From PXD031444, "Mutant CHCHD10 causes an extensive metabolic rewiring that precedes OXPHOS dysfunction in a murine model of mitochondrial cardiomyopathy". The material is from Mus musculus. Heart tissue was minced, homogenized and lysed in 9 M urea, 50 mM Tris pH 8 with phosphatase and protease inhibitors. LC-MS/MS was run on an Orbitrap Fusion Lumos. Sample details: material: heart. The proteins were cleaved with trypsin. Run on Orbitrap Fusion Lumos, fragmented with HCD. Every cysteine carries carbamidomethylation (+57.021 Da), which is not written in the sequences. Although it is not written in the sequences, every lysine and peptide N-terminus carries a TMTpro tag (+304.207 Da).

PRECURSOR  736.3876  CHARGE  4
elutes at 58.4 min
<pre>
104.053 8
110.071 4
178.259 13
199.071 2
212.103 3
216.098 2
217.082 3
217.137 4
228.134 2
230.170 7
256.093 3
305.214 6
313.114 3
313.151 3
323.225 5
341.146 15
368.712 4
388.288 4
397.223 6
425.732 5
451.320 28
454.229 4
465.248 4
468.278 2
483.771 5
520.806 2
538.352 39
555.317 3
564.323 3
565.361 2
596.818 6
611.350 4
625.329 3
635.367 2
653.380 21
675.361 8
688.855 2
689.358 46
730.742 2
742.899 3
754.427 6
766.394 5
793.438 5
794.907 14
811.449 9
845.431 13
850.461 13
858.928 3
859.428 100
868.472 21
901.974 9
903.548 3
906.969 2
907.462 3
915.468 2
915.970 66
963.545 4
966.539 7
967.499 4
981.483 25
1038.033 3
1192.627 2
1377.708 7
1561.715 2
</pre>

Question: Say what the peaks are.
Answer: {"451.32": "y1+ +K", "538.35": "y2+ +S", "653.38": "y3+ +D", "754.43": "y4+ +T", "811.45": "y5+ +G", "868.47": "y6+ +G", "468.28": "b1+ +Y", "966.54": "b5+", "483.77": "b5++", "1192.63": "b7+ +PE", "596.82": "b7++", "625.33": "b8++ +G", "1377.71": "b9+ +Q", "689.36": "b9++", "766.39": "b11++ +PG", "794.91": "b12++ +G", "859.43": "b13++ +E", "915.97": "b14++ +L", "981.48": "b15++ +M", "1038.03": "b16++ +L", "635.37": "y3-H2O+", "368.71": "y4-H2O++", "793.44": "y5-H2O+", "397.22": "y5-H2O++", "850.46": "y6-H2O+", "425.73": "y6-H2O++", "963.55": "y7-H2O+", "906.97": "b14-H2O++", "907.46": "b14-NH3++", "199.07": "int. TD-H2O", "212.10": "int. PGG", "216.10": "int. GGT", "217.08": "int. TD", "228.13": "int. LN", "341.15": "int. PGGE", "454.23": "int. PGGEL", "104.05": "Imm-M", "305.21": "whole tag"}

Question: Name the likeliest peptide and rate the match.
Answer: YLNRDPEGQPGGELMLGGTDSK
Certainty: 99%

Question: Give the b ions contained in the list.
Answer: b1, b5, b7, b8, b9, b11, b12, b13, b14, b15 and b16.

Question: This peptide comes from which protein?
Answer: Cathepsin D (Ctsd, P18242), residues 230 to 251 (not unique: other genes encoding it, 1).